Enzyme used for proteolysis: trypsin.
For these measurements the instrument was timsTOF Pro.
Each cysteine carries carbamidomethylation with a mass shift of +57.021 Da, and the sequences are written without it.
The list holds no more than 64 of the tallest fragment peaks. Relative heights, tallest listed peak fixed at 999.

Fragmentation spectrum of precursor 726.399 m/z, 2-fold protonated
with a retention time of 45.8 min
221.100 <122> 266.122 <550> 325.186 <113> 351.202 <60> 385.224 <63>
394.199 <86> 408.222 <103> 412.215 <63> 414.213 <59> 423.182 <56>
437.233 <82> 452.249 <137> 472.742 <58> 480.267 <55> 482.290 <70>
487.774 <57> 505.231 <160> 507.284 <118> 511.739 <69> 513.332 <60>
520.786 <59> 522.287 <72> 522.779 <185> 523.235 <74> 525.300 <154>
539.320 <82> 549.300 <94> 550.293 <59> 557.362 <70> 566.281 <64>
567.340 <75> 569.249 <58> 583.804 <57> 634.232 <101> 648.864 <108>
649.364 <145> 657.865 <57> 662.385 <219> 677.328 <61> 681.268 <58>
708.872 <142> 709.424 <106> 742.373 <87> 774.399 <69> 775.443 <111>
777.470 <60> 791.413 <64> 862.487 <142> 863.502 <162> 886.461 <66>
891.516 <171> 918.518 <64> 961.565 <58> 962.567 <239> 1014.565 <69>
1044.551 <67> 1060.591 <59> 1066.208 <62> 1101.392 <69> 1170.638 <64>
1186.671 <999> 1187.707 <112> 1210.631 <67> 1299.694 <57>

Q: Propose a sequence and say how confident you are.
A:
1. HQPQVSLLASIMK [firm]

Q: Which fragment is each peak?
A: y5 at 549.300, y6 at 662.385, y8 at 862.487, y9 at 961.565, y11 at 1186.671, y12++ at 657.865, b2 at 266.122, b6 at 677.328, b8++ at 452.249, b9++ at 487.774, y12-H2O++ at 648.864, b8-NH3 at 886.461, internal PQVS at 412.215, internal PQVSL at 525.300, y12-H2O++ 13C at 649.364

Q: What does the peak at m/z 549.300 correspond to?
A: At m/z 549.300: y5, corresponding to the last 5 residues (ASIMK), charge 1+.

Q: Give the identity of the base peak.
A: The ion observed at m/z 1186.671 is y11. It represents the last 11 residues (PQVSLLASIMK), charge 1+.